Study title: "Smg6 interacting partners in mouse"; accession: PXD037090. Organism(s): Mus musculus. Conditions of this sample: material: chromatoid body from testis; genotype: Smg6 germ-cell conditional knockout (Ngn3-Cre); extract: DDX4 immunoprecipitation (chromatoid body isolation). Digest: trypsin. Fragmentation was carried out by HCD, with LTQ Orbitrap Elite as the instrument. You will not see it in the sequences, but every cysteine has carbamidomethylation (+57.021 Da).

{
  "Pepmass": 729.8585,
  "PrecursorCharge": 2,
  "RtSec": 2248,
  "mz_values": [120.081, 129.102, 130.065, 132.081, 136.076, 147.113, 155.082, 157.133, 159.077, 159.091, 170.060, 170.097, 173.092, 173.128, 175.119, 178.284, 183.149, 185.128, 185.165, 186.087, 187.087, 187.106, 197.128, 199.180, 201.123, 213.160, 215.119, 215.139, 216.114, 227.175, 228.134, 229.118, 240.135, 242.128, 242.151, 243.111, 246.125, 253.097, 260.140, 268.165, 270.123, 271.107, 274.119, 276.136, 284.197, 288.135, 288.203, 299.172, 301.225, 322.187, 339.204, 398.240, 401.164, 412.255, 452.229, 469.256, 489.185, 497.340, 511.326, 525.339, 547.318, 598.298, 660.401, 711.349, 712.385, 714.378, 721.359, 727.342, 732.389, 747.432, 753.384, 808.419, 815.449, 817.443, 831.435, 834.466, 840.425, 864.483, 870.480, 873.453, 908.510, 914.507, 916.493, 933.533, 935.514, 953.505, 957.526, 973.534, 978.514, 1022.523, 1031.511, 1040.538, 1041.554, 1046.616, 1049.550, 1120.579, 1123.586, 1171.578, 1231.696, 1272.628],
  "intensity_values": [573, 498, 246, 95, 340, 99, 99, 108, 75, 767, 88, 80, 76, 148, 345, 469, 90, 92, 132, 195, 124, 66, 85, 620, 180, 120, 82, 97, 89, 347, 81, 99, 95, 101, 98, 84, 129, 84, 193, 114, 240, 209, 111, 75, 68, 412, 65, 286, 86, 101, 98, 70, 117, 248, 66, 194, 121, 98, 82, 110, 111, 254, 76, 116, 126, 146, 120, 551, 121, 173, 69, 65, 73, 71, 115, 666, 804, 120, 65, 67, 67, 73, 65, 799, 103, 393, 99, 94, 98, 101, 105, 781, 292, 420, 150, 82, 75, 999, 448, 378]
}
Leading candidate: WTMSLLEEFFR
Estimated confidence: confident
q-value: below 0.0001
Organism: Mus musculus
Neutral mass: 1457.702 Da
Residues whose order the peaks leave open: none
Marked peaks: y1 at 175.119 | y2 at 322.187 | y3 at 469.256 | y4 at 598.298 | y5 at 727.342 | y6 at 840.425 | y7 at 953.505 | y8 at 1040.538 | y9 at 1171.578 | y10 at 1272.628 | b2 at 288.135 | y3-NH3 at 452.229 | y8-H2O at 1022.523 | b2-H2O at 270.123 | b3-H2O at 401.164 | a2 at 260.140 | Imm-F at 120.081 | Imm-W at 159.091